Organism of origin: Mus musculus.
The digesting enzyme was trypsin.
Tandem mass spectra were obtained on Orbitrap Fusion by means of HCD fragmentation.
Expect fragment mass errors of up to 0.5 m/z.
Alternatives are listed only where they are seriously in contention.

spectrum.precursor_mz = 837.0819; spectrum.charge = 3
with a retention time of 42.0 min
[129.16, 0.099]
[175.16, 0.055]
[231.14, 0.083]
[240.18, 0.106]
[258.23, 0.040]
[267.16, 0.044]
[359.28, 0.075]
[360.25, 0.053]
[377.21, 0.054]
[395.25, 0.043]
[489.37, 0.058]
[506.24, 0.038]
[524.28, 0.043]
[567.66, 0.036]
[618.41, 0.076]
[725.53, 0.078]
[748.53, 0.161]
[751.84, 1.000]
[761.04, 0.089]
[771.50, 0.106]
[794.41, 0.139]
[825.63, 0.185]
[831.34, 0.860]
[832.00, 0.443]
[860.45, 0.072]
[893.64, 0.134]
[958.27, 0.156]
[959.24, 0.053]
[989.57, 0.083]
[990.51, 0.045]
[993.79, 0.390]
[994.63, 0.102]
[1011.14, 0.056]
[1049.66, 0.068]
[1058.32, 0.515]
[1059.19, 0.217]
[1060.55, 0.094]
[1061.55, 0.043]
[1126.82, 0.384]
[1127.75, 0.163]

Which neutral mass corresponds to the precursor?
Mass (neutral) 2508.224 Da, computed as (m/z − 1.00728) × 3.

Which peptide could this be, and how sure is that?
EKHEAEVQRDNLAEELESVAGR
Confidence in the match: 99%
Alternatives: none

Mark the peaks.
175.16 is y1+ | 489.37 is y5+ | 618.41 is y6+ | 860.45 is y8+ | 989.57 is y9+ | 1060.55 is y10+ | 893.64 is y16++ | 958.27 is y17++ | 993.79 is y18++ | 1058.32 is y19++ | 1126.82 is y20++ | 794.41 is y21+++ | 258.23 is b2+ | 395.25 is b3+ | 524.28 is b4+ | 725.53 is b12++ | 761.04 is b13++ | 825.63 is b14++ | 1011.14 is b17++ | 240.18 is b2-H2O+ | 377.21 is b3-H2O+ | 506.24 is b4-H2O+ | 751.84 is y20+++ or b13-H2O++ | 831.34 is precursor-H2O+++ | 990.51 is y9+ iso1 | 1061.55 is y10+ iso1

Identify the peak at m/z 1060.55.
m/z 1060.55 is labelled y10+, which refers to the last 10 residues (AEELESVAGR), charge 1+.

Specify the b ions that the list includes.
b2, b3, b4, b12, b13, b14 and b17.

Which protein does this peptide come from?
Nestin (Nes, Q6P5H2), residues 73 to 94.